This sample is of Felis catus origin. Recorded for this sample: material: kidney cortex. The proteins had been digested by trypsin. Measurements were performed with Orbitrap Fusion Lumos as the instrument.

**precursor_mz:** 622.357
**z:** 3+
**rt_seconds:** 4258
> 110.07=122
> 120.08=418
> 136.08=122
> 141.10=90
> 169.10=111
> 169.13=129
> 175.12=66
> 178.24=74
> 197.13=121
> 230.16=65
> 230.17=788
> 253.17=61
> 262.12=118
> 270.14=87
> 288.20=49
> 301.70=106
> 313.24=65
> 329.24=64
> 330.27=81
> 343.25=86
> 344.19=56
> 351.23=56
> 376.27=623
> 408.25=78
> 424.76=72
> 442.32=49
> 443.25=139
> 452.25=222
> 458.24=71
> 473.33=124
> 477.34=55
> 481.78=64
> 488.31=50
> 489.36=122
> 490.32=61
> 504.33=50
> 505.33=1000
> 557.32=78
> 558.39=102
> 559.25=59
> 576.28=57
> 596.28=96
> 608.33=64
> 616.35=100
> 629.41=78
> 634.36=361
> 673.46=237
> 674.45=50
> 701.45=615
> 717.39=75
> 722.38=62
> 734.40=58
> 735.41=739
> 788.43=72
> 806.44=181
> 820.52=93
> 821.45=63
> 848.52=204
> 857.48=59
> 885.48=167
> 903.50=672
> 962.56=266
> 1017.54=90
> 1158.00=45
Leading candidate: K[TMT6plex]FPVFNPATEEK[TMT6plex]
Est. probability: 50%
Alternative assignments: [TMT6plex]-KFPVFNPATEEK[TMT6plex] (prob. 45%)
From protein: Aldehyde dehydrogenase domain-containing protein (ALDH1A1, A0ABI7Y9T4)
Residues: 37-48
Precursor neutral mass: 1864.049 Da
Peak identities under the best match:
y1+ 376.27
y3+ 634.36
y4+ 735.41
y5+ 806.44
y6+ 903.50
y6++ 452.25
y7+ 1017.54
b2+ 505.33
b2++ 253.17
b3++ 301.70
b4+ 701.45
b4++ 351.23
b5+ 848.52
b5++ 424.76
b6+ 962.56
b6++ 481.78
b9++ 616.35
y4-H2O+ 717.39
y5-H2O+ 788.43
y6-H2O+ 885.48
y6-H2O++ 443.25
b2-NH3+ 488.31
b8-NH3++ 557.32
a1+ 330.27
a2+ 477.34
a4+ 673.46
a5+ 820.52
int. PA-CO 141.10
int. PA 169.10
int. PV-CO 169.13
int. PV 197.13
int. FN 262.12
int. PAT 270.14
int. FPV 344.19
int. PVFN 458.24
immonium F 120.08
tag ion 230.17